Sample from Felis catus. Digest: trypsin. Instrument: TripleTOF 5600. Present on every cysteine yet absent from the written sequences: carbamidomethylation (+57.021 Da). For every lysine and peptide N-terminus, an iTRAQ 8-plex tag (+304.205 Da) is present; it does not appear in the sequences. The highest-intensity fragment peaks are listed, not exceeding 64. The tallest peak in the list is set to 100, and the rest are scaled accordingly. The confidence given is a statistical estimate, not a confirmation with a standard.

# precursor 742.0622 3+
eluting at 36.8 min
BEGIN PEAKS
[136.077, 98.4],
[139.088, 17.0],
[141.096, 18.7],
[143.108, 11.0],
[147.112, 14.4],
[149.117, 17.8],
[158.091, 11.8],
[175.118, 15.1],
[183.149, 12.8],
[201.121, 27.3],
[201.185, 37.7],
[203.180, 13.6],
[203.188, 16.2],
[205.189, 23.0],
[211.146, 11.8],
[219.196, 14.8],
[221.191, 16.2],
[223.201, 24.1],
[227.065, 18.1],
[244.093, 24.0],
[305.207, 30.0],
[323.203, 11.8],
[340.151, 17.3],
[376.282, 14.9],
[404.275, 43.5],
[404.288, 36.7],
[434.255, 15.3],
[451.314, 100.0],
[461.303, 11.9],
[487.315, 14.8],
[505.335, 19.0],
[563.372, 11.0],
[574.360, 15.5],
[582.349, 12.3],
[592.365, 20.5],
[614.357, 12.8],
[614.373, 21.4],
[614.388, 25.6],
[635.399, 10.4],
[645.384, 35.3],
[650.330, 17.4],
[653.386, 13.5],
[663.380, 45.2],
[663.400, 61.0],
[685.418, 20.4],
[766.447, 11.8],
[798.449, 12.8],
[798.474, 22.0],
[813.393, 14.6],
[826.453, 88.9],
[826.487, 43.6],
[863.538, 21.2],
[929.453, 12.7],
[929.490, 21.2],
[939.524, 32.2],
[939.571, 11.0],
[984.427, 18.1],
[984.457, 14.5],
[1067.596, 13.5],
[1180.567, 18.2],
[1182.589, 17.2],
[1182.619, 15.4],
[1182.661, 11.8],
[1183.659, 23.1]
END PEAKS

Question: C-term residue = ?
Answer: Lysine, i.e. K.

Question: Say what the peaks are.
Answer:
451.31,y1 +K
582.35,y2 +M
653.39,y3 +A
863.54,y5 +PL
434.26,b1 +E
650.33,b3 +SE
813.39,b4 +Y
984.46,b6 +GN
1180.57,b8-18
136.08,imm Y

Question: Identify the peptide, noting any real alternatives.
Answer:
#1 ESEYGNITYPLAMK - 99%